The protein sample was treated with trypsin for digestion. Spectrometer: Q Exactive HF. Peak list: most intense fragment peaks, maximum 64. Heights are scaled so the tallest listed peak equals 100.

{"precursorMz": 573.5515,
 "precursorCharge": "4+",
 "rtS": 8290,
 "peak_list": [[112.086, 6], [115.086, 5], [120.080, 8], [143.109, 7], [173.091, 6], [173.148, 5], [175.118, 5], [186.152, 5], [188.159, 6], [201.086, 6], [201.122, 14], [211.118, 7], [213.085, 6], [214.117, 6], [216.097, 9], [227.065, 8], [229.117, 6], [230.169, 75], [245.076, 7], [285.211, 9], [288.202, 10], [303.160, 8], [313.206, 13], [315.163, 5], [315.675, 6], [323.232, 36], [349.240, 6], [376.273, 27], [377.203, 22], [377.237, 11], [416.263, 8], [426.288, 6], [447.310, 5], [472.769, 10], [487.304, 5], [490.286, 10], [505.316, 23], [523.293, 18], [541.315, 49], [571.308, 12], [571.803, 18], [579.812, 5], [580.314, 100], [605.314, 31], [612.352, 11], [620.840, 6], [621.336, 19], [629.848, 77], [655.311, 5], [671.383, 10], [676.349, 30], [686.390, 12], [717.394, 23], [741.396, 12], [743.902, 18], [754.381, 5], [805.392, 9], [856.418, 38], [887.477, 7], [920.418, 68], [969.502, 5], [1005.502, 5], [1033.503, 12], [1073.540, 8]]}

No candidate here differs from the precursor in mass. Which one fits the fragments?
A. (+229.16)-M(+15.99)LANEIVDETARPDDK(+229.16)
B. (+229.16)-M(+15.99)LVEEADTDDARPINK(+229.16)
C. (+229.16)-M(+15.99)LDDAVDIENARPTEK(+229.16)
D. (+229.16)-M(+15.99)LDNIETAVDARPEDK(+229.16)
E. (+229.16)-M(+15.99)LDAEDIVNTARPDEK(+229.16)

(+229.16)-M(+15.99)LDAEDIVNTARPDEK(+229.16), candidate E. Matches (b and y ions) = 3 for A, 5 for B, 5 for C, 7 for D and 16 for E.

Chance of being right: 0.99
Peak identities: immonium R-NH3 (112.086), int(TA) (173.091), int(AE) (201.086), int(LD-CO) (201.122), int(PD) (213.085), int(VN) (214.117), int(NT) (216.097), int(ED-H2O) (227.065), int(LD) (229.117), tag ion (230.169), int(ED) (245.076), int(VNT) (315.163), y1 (376.273), b1 (377.203), b2-CH4SO (426.288), y6++ (472.769), y2-H2O (487.304), b2 (490.286), y2 (505.316), y7++ (523.293), b3-CH4SO (541.315), y8-H2O++ (571.308), y8-NH3++ (571.803), y8++ (580.314), b3 (605.314), b4-CH4SO (612.352), y9-H2O++ (620.840), y9-NH3++ (621.336), y9++ (629.848), b4 (676.349), y10++ (686.390), y4 (717.394), b5-CH4SO (741.396), y11++ (743.902), b5 (805.392), b6-CH4SO (856.418), b6 (920.418), b7-CH4SO (969.502), a7 (1005.502), b7 (1033.503)